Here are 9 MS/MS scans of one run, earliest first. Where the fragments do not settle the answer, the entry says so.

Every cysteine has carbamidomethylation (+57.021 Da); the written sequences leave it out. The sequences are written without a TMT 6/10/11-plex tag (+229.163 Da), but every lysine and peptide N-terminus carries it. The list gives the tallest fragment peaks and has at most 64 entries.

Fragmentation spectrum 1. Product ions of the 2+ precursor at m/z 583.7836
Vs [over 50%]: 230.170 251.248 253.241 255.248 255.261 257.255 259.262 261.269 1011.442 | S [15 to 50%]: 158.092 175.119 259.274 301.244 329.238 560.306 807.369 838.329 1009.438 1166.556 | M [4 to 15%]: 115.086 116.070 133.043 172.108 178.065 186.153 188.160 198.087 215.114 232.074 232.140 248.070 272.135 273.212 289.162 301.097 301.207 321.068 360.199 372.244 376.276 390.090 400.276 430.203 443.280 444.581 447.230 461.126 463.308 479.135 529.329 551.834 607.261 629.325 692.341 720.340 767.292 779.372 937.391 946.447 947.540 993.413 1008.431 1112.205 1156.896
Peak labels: 175.119 (y1+), 232.140 (y2+), 289.162 (y3+), 360.199 (y4+), 447.230 (y5+), 607.261 (y6+), 767.292 (y7+), 838.329 (y8+), 329.238 (b1+), 400.276 (b2+), 560.306 (b3+), 720.340 (b4+), 807.369 (b5+), 158.092 (y1-NH3+), 215.114 (y2-NH3+), 272.135 (y3-NH3+), 430.203 (y5-NH3+), 301.244 (a1+), 692.341 (a4+), 779.372 (a5+), 1166.556 (precursor+), 479.135 (internal-ACCS), 133.043 (imm(C(cam))), 230.170 (intact tag)
Candidate: VACCSAGGR
Confidence: 0.99

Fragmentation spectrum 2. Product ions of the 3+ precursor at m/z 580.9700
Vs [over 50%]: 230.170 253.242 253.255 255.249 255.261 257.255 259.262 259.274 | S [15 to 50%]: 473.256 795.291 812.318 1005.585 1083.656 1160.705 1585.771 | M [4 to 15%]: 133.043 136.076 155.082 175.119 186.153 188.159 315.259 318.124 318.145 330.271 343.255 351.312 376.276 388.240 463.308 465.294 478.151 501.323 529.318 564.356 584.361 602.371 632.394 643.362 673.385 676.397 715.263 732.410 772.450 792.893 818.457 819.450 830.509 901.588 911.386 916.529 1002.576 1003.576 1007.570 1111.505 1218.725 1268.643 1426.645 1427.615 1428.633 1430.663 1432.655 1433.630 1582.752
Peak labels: 175.119 (y1+), 715.263 (y5+), 812.318 (y6+), 911.386 (y7+), 1268.643 (y8+), 473.256 (b3+), 830.509 (b4+), 465.294 (b5++), 1083.656 (b7+), 318.124 (y2-NH3+), 478.151 (y3-NH3+), 795.291 (y6-NH3+), 133.043 (imm(C(cam))), 136.076 (imm(Y)), 230.170 (intact tag)
Candidate: GADKVPGYCCR
Confidence: 0.90

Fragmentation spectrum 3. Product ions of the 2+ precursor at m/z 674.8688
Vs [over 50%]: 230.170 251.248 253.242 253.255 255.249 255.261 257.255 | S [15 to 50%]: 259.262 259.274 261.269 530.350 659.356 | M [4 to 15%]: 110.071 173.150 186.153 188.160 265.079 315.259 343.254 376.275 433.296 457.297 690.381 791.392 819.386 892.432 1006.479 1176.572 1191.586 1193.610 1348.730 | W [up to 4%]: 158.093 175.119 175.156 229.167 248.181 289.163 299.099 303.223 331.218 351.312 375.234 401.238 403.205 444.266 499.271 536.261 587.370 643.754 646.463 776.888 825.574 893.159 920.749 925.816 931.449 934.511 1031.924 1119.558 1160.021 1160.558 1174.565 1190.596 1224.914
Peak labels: 376.275 (y1+), 433.296 (y2+), 530.350 (y3+), 690.381 (y4+), 403.205 (y5++), 892.432 (y6+), 1006.479 (y7+), 343.254 (b1+), 457.297 (b2+), 659.356 (b4+), 819.386 (b5+), 315.259 (a1+), 791.392 (a5+), 1348.730 (precursor+), 230.170 (intact tag)
Candidate: LNSDCPGK
Confidence: 0.90

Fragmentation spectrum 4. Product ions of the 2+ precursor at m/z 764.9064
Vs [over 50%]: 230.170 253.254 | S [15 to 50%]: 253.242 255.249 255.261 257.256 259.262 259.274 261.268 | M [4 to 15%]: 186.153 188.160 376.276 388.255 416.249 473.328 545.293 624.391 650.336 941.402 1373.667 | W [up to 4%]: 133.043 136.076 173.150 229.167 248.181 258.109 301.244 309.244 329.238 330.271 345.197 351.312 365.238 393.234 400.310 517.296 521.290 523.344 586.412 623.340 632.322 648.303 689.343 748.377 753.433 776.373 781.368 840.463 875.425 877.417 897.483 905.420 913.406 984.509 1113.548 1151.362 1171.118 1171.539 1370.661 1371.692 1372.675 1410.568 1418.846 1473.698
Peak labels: 376.276 (y1+), 523.344 (y2+), 624.391 (y3+), 753.433 (y4+), 840.463 (y5+), 897.483 (y6+), 984.509 (y7+), 1113.548 (y8+), 416.249 (b1+), 545.293 (b2+), 632.322 (b3+), 689.343 (b4+), 776.373 (b5+), 905.420 (b6+), 388.255 (a1+), 517.296 (a2+), 748.377 (a5+), 877.417 (a6+), 230.170 (intact tag)
Candidate: WESGSETFK
Confidence: 0.90

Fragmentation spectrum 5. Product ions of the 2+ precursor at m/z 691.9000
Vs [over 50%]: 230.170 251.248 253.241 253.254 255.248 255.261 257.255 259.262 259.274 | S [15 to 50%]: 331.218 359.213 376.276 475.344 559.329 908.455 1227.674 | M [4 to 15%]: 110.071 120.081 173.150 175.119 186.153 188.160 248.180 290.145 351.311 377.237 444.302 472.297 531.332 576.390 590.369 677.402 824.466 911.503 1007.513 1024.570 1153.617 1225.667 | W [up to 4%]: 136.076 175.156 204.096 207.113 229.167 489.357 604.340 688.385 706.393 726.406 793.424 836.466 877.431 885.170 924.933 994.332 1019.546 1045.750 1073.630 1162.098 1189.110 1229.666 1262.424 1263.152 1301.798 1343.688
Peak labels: 376.276 (y1+), 475.344 (y2+), 590.369 (y3+), 677.402 (y4+), 824.466 (y5+), 911.503 (y6+), 359.213 (b1+), 472.297 (b2+), 559.329 (b3+), 706.393 (b4+), 793.424 (b5+), 908.455 (b6+), 1007.513 (b7+), 688.385 (b4-H2O+), 331.218 (a1+), 444.302 (a2+), 531.332 (a3+), 120.081 (imm(F)), 230.170 (intact tag)
Candidate: ELSFSDVK
Confidence: 0.99

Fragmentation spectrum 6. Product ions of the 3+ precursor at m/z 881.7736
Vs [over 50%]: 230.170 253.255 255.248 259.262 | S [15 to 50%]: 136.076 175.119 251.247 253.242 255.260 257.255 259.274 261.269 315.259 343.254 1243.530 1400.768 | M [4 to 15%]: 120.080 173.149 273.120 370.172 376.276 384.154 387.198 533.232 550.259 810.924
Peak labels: 175.119 (y1+), 387.198 (y3+), 550.259 (y4+), 1243.530 (y9+), 343.254 (b1+), 1400.768 (b8+), 810.924 (b10++), 273.120 (y2-NH3+), 370.172 (y3-NH3+), 533.232 (y4-NH3+), 315.259 (a1+), 384.154 (internal-YGY), 120.080 (imm(F)), 136.076 (imm(Y)), 230.170 (intact tag)
Candidate: LKPTEEEDYGYYFYPDR
Confidence: 0.90

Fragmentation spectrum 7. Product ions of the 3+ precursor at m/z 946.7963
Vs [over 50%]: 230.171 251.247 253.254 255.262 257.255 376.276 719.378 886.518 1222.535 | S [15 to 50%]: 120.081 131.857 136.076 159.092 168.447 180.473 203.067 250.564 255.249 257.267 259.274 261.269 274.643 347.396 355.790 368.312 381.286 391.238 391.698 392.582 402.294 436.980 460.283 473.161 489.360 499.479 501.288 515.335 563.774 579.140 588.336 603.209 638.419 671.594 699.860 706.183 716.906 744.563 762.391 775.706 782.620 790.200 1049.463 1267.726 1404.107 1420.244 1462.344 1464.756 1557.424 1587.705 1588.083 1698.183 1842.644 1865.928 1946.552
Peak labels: 376.276 (y1+), 489.360 (y2+), 886.518 (y6+), 460.283 (b2+), 588.336 (b3+), 719.378 (b4+), 1222.535 (b8+), 159.092 (imm(W)), 230.171 (intact tag)
Candidate: VMQMWSDDIETDSANPGENLK
Confidence: 0.90

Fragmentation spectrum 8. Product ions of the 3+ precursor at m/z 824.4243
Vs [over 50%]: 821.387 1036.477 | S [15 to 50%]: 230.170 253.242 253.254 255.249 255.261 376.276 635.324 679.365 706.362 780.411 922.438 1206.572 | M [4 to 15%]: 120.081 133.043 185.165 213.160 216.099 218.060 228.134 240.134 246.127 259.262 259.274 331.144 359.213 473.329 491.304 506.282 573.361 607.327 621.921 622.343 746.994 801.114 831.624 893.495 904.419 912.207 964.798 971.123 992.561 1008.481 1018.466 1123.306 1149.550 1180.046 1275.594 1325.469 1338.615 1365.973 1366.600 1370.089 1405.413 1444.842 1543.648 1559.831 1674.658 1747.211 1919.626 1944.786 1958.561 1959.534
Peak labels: 376.276 (y1+), 491.304 (y2+), 622.343 (y3+), 679.365 (y4+), 780.411 (y5+), 893.495 (y6+), 992.561 (y7+), 359.213 (b1+), 506.282 (b2+), 635.324 (b3+), 706.362 (b4+), 821.387 (b5+), 922.438 (b6+), 1036.477 (b7+), 1206.572 (b9+), 904.419 (b6-H2O+), 1018.466 (b7-H2O+), 607.327 (a3+), 1008.481 (a7+), 185.165 (internal-IV-CO), 213.160 (internal-IV), 216.099 (internal-TN), 218.060 (internal-GC), 228.134 (internal-NI), 331.144 (internal-IGC), 120.081 (imm(F)), 133.043 (imm(C(cam))), 230.170 (intact tag)
Candidate: EFEADTNIGCIVLTGMDK
Confidence: 0.99

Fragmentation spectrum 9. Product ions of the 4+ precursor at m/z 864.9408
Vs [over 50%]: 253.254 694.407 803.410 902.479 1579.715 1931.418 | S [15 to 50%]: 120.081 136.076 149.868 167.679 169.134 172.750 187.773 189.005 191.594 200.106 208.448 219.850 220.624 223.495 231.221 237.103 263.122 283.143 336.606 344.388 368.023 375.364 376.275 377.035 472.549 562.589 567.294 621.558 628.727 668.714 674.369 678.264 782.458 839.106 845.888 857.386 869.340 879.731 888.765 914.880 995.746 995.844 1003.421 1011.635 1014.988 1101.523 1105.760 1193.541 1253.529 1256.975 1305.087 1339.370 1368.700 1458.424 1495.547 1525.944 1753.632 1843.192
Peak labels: 376.275 (y1+), 694.407 (y5+), 674.369 (b5+), 803.410 (b6+), 902.479 (b7+), 120.081 (imm(F)), 136.076 (imm(Y))
Candidate: ASNTAEVYFEDCPIPVENVLGEVGGGFK
Confidence: 0.60
Also possible: something else (0.40)

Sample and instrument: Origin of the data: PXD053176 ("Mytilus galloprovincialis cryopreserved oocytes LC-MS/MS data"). Organism(s): Mytilus galloprovincialis. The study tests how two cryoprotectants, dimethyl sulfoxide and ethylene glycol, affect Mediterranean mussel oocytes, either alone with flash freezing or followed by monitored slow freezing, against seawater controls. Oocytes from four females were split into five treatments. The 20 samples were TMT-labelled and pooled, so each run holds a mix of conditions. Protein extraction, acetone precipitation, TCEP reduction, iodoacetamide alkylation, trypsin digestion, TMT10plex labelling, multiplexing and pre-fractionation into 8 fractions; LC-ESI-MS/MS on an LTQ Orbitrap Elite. The sample: material: oocytes; multiplexed conditions: seawater control, DMSO 1.5 M, ethylene glycol 1.5 M, each cryoprotectant with flash freezing or monitored slow freezing; fraction: 4. enzyme=trypsin. The data come from LTQ Orbitrap Elite.